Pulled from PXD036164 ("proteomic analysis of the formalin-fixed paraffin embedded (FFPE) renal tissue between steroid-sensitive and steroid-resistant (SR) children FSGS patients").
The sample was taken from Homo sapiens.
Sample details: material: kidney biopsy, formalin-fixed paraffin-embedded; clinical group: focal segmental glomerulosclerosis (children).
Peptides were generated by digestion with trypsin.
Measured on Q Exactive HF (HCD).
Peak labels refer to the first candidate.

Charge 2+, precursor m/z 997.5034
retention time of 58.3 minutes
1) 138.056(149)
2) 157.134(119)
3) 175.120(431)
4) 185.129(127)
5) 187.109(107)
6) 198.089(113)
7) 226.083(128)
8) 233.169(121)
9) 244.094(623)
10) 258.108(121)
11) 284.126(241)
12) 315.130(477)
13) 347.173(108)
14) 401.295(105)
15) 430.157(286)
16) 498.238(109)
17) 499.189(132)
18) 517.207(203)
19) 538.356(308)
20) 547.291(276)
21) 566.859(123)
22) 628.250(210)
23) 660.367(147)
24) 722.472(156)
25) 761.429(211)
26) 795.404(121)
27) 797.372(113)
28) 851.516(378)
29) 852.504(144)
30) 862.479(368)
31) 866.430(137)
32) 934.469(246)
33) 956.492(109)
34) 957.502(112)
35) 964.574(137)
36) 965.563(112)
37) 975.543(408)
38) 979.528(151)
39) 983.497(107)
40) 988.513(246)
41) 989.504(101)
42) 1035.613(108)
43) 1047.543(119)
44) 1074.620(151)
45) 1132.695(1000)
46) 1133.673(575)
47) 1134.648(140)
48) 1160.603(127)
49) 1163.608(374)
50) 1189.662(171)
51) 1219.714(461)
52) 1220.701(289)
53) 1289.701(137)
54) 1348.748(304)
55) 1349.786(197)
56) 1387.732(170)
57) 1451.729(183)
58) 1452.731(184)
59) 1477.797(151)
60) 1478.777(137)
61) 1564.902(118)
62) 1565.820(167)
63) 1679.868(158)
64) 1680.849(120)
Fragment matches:
  175.12 y1 +R
  538.36 y4 +HLL
  722.47 y6 +AI
  851.52 y7 +E
  1035.61 y9 +AI
  1132.70 y10 +P
  1219.71 y11 +S
  1348.75 y12 +E
  1477.80 y13 +E
  1679.87 y15 +DS
  244.09 b3 +[+27.9949]-GSA
  315.13 b4 +A
  430.16 b5 +D
  226.08 b3-H2O
  258.11 int AAD
Best hit: [+27.9949]-GSAADSEESPAIEAIHLLR
Conf.: fairly confident, 85%
Not ruled out: something else [doubtful, 15%]
Mods: formylation on the N-terminus | Formula: C84H136N24O32 | Theoretical neutral mass: 1992.9752 Da | Intensity explained: 37% | Protein match: Delta-aminolevulinic acid dehydratase (ALAD, P13716) | Location: 91-109 | Protein's organism: Homo sapiens | Order not shown by the fragments: G1-A3, A11-I12, A14-I15, H16-L18